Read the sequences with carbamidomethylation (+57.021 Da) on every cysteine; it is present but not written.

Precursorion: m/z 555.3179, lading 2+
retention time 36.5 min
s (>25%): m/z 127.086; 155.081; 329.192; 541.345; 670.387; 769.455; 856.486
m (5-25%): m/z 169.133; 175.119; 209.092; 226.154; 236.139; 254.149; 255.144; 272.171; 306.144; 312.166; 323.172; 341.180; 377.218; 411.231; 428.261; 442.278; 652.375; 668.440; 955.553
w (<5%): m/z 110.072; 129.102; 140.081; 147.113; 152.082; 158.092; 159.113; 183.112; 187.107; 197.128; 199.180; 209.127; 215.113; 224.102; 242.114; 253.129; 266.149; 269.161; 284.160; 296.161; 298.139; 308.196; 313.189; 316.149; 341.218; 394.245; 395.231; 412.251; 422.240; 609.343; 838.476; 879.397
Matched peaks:
175.119 → y1 +R
272.171 → y2 +P
329.192 → y3 +G
428.261 → y4 +V
541.345 → y5 +L
670.387 → y6 +E
769.455 → y7 +V
856.486 → y8 +S
955.553 → y9 +V
155.081 → b2 +GP
254.149 → b3 +V
341.180 → b4 +S
158.092 → y1-17
255.144 → y2-17
312.166 → y3-17
411.231 → y4-17
652.375 → y6-18
236.139 → b3-18
323.172 → b4-18
422.240 → b5-18
127.086 → a2
226.154 → a3
159.113 → internal VS-28
169.133 → internal PV-28
187.107 → internal VS
197.128 → internal PV
266.149 → internal PVS-18
284.160 → internal PVS
298.139 → internal SVE-18
316.149 → internal SVE
Best candidate: GPVSVELVGPR
Est. probability: 0.99
Modifications: none; Chemical formula: C49H84N14O15; Mass error: -2.5 ppm; Intensity explained: 87%; Bond coverage: 9 of 10; Organism: Homo sapiens; Residues whose order the peaks leave open: G1-P2

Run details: Sample from Homo sapiens. Method used for fragmentation: HCD.